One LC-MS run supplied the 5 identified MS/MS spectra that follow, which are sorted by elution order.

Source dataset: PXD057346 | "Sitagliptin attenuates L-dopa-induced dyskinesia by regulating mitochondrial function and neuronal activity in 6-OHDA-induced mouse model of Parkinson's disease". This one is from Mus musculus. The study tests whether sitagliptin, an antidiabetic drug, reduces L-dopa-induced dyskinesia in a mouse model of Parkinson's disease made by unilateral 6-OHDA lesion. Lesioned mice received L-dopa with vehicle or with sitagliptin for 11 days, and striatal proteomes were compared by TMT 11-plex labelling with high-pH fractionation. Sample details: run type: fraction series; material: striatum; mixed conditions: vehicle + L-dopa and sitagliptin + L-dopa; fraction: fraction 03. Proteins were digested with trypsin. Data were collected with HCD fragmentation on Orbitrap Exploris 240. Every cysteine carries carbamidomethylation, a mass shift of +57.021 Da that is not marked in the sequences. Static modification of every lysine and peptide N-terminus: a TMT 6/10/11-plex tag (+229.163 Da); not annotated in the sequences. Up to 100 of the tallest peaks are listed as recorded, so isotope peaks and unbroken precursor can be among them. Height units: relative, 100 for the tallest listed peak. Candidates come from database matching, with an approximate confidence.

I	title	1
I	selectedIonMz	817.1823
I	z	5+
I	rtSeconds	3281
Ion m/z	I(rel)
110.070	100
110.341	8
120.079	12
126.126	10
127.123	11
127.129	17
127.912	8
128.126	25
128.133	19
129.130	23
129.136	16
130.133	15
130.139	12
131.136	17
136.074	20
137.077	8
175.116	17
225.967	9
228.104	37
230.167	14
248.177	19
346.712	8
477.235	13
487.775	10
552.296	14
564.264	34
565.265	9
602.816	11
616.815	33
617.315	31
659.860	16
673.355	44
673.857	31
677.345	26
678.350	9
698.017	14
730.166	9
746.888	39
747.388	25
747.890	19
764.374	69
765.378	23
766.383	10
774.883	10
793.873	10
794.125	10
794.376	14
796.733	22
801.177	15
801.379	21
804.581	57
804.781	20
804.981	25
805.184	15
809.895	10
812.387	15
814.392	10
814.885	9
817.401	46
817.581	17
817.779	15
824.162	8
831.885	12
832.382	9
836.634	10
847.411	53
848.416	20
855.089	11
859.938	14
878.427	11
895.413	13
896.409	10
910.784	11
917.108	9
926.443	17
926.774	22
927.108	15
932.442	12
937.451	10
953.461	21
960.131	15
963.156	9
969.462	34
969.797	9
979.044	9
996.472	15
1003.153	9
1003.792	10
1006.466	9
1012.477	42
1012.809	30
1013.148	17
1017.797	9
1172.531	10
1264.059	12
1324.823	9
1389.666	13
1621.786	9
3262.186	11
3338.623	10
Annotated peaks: 110.070: immonium H, 120.079: immonium F, 126.126: reporter, 127.123: reporter, 127.129: reporter, 128.126: reporter, 128.133: reporter, 129.130: reporter, 129.136: reporter, 130.133: reporter, 130.139: reporter, 131.136: reporter, 175.116: y1, 230.167: tag ion, 477.235: y5, 487.775: b4++, 552.296: b5++, 564.264: y6, 565.265: y6 M+1, 616.815: b6++, 617.315: b6++ M+1, 673.355: b7++, 673.857: b7++ M+1, 677.345: y7, 678.350: y7 M+1, 746.888: b8++, 747.388: b8++ M+1, 747.890: b8++ M+2, 764.374: y8, 765.378: y8 M+1, 766.383: y8 M+2, 859.938: b10++, 895.413: y9, 896.409: y9 M+1
Top candidate: EKEEEELFPESERPEM[Oxidation]LSEQEHMSISGSSAR
P(correct): 0.85

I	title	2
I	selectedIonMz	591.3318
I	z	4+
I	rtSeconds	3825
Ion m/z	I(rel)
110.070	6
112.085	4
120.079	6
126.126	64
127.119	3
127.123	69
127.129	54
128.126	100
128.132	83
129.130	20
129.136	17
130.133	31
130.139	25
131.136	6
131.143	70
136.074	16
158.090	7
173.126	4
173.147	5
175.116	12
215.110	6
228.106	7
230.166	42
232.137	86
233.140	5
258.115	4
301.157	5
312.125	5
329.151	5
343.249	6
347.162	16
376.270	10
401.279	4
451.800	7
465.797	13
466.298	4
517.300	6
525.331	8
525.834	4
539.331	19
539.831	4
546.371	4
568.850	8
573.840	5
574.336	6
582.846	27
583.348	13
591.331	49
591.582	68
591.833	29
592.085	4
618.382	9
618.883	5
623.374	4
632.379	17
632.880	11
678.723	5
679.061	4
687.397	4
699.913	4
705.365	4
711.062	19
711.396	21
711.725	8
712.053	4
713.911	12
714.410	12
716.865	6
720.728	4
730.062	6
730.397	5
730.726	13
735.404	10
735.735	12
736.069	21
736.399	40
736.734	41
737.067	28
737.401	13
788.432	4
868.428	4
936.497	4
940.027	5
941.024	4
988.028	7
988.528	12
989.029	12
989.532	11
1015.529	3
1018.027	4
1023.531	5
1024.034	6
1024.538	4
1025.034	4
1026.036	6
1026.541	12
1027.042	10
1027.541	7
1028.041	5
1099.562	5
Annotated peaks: 112.085: immonium R-NH3, 120.079: immonium F, 126.126: reporter, 127.119: reporter, 127.123: reporter, 127.129: reporter, 128.126: reporter, 128.132: reporter, 129.130: reporter, 129.136: reporter, 130.133: reporter, 130.139: reporter, 131.136: reporter, 131.143: reporter, 136.074: immonium Y, 158.090: y1-NH3, 175.116: y1, 215.110: y2-NH3, 230.166: tag ion, 232.137: y2, 233.140: y2 M+1, 329.151: y3-H2O, 343.249: b1, 347.162: y3, 401.279: b3++, 465.797: b4++, 466.298: b4++ M+1, 539.331: b5++, 539.831: b5++ M+1, 573.840: b6-H2O++, 574.336: b6-NH3++, 582.846: b6++, 583.348: b6++ M+1, 591.331: precursor++++, 591.582: precursor++++ M+1, 591.833: precursor++++ M+2, 592.085: precursor++++ M+3, 623.374: b7-H2O++, 632.379: b7++, 632.880: b7++ M+1, 711.062: b12+++, 711.396: b12+++ M+1, 711.725: b12+++ M+2, 712.053: b12+++ M+3, 713.911: b8++, 714.410: b8++ M+1, 716.865: y10++, 788.432: y5-NH3, 936.497: y6, 1099.562: y7
Top candidate: LTKEFSVYMTKDGR
P(correct): 0.99

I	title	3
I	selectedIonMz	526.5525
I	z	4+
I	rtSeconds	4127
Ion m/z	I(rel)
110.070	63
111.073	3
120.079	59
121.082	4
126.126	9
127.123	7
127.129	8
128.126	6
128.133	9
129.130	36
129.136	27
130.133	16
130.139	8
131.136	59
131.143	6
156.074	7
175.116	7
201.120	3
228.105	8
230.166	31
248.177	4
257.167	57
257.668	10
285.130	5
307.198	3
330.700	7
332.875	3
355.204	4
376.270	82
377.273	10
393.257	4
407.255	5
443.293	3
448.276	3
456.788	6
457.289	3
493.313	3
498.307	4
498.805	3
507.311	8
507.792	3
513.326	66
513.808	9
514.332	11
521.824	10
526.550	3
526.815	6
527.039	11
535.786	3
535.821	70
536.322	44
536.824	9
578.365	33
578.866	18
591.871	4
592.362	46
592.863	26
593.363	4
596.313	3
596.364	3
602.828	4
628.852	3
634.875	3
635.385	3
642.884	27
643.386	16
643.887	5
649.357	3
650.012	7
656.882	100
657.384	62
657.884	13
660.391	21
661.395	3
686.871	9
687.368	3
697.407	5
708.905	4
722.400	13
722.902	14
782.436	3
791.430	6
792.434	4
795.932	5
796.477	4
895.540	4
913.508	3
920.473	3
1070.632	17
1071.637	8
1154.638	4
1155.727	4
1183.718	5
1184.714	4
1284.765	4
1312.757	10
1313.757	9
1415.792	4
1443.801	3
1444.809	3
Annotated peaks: 110.070: immonium H, 111.073: immonium H M+1, 120.079: immonium F, 121.082: immonium F M+1, 126.126: reporter, 127.123: reporter, 127.129: reporter, 128.126: reporter, 128.133: reporter, 129.130: reporter, 129.136: reporter, 130.133: reporter, 130.139: reporter, 131.136: reporter, 131.143: reporter, 201.120: int. TV, 230.166: tag ion, 257.167: y2++, 257.668: y2++ M+1, 285.130: int. FH, 307.198: b3++, 330.700: y3++, 376.270: y1, 377.273: y1 M+1, 407.255: b5++, 448.276: b6-NH3++, 456.788: b6++, 457.289: b6++ M+1, 498.307: b7-H2O++, 498.805: b7-H2O++ M+1, 507.311: b7++, 513.326: y2, 514.332: y2 M+1, 526.550: precursor++++, 535.821: b8++, 536.322: b8++ M+1, 536.824: b8++ M+2, 592.362: b9++, 592.863: b9++ M+1, 593.363: b9++ M+2, 596.313: y8++, 596.364: b3-NH3, 656.882: b10++, 657.384: b10++ M+1, 657.884: b10++ M+2, 660.391: y3, 661.395: y3 M+1, 686.871: y10-NH3++, 687.368: y10-NH3++ M+1, 697.407: b4-NH3, 722.400: b11++, 722.902: b11++ M+1, 791.430: y4, 792.434: y4 M+1, 795.932: b12++, 796.477: b5-NH3, 895.540: b6-NH3, 920.473: y5, 1070.632: b8, 1071.637: b8 M+1, 1155.727: a9, 1183.718: b9, 1184.714: b9 M+1, 1284.765: a10, 1312.757: b10, 1313.757: b10 M+1, 1443.801: b11, 1444.809: b11 M+1
Top candidate: NIRTVVTGIEMFHK
P(correct): 0.99

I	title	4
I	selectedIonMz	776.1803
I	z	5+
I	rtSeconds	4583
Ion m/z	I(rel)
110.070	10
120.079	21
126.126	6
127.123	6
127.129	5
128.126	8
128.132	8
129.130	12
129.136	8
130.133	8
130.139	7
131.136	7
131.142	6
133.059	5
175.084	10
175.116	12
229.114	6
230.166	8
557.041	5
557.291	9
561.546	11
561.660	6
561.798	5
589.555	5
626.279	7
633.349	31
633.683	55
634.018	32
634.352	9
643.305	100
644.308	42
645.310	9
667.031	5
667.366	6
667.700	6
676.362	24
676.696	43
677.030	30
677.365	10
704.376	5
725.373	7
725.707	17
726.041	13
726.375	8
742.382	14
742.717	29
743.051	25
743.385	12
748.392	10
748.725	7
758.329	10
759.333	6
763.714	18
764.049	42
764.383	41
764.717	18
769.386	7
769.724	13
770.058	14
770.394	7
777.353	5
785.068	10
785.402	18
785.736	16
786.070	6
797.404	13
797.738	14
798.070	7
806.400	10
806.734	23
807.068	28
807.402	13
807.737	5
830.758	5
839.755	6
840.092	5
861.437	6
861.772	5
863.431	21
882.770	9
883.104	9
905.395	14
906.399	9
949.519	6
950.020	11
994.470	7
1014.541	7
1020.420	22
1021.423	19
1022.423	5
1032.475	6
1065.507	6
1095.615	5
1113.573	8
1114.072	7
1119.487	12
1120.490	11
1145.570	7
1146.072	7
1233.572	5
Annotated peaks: 120.079: immonium F, 126.126: reporter, 127.123: reporter, 127.129: reporter, 128.126: reporter, 128.132: reporter, 129.130: reporter, 129.136: reporter, 130.133: reporter, 130.139: reporter, 131.136: reporter, 131.142: reporter, 175.116: y1, 230.166: tag ion, 626.279: y5-NH3, 633.349: b12+++, 633.683: b12+++ M+1, 634.018: b12+++ M+2, 634.352: b12+++ M+3, 643.305: y5, 644.308: y5 M+1, 645.310: y5 M+2, 676.362: b13+++, 676.696: b13+++ M+1, 677.030: b13+++ M+2, 677.365: b13+++ M+3, 725.373: b14+++, 758.329: y6, 759.333: y6 M+1, 763.714: b15+++, 764.049: b15+++ M+1, 764.383: b15+++ M+2, 764.717: b15+++ M+3, 806.400: b16+++, 806.734: b16+++ M+1, 807.068: b16+++ M+2, 807.402: b16+++ M+3, 905.395: y7, 906.399: y7 M+1, 949.519: b12++, 950.020: b12++ M+1, 1020.420: y8, 1021.423: y8 M+1, 1022.423: y8 M+2, 1119.487: y9, 1120.490: y9 M+1
Top candidate: LLPERKEVEETDEM[Oxidation]DQVELVDFDPNQER
P(correct): 0.99

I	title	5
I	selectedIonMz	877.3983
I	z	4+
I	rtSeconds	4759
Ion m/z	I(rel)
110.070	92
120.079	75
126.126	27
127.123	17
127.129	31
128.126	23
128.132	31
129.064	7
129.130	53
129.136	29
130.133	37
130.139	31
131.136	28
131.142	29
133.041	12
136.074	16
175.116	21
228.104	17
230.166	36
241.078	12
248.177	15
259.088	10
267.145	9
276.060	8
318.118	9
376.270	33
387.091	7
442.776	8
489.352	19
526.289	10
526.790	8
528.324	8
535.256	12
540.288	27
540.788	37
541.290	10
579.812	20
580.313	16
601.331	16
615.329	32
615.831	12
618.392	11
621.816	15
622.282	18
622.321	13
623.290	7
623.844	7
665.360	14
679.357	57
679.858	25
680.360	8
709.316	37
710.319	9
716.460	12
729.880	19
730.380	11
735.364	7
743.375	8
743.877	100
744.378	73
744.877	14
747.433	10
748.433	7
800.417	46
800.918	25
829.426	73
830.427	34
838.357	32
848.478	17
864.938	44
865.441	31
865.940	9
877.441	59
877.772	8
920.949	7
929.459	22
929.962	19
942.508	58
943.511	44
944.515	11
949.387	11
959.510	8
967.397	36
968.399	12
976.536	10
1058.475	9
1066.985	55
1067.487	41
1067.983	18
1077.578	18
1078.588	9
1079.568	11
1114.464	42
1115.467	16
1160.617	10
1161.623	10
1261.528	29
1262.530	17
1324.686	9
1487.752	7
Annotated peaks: 120.079: immonium F, 126.126: reporter, 127.123: reporter, 127.129: reporter, 128.126: reporter, 128.132: reporter, 129.130: reporter, 129.136: reporter, 130.133: reporter, 130.139: reporter, 131.136: reporter, 131.142: reporter, 133.041: immonium C(cam), 175.116: y1, 230.166: tag ion, 241.078: int. EE-H2O, 259.088: int. EE, 276.060: int. CD, 318.118: y2-NH3, 442.776: b4++, 535.256: y4, 579.812: b6++, 580.313: b6++ M+1, 615.329: b7++, 615.831: b7++ M+1, 622.282: y5, 623.290: y5 M+1, 679.357: b8++, 679.858: b8++ M+1, 680.360: b8++ M+2, 709.316: y6, 710.319: y6 M+1, 716.460: b2, 735.364: b9-NH3++, 743.877: b9++, 744.378: b9++ M+1, 744.877: b9++ M+2, 800.417: b10++, 800.918: b10++ M+1, 838.357: y7, 864.938: b11++, 865.441: b11++ M+1, 865.940: b11++ M+2, 920.949: b12-NH3++, 929.459: b12++, 929.962: b12++ M+1, 949.387: y8-H2O, 967.397: y8, 968.399: y8 M+1, 1058.475: b14-NH3++, 1066.985: b14++, 1067.487: b14++ M+1, 1067.983: b14++ M+2, 1114.464: y9, 1115.467: y9 M+1, 1261.528: y10, 1262.530: y10 M+1
Top candidate: EKPACNAQELEECDIFFEESSSLCR
P(correct): 0.99
Probable co-eluting peptide: INAWDLHYYM[Oxidation]TQTEELK, charge 3, m/z 877.10; its peaks: 376.270: y1, 489.352: y2, 528.324: b3, 618.392: y3, 747.433: y4, 829.426: b5, 848.478: y5, 942.508: b6, 976.536: y6, 1077.578: y7, 1079.568: b7